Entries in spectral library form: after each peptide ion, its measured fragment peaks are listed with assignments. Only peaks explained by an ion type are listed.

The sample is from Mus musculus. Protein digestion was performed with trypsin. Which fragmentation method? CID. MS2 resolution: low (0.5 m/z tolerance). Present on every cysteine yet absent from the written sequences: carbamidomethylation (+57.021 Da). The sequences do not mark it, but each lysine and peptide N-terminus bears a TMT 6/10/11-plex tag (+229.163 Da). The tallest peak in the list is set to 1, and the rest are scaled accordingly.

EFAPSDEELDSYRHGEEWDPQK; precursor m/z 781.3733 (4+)
	301.22 0.046 y3(2+)
	376.34 0.038 y1
	504.30 0.022 y2
	577.23 0.020 b3
	601.34 0.327 y3
	602.40 0.072 y3 13C
	841.66 1.000 b19(3+)
	938.32 0.022 y13(2+)
	1204.29 0.028 b18(2+)
	1261.48 0.074 b19(2+)
Match confidence: secure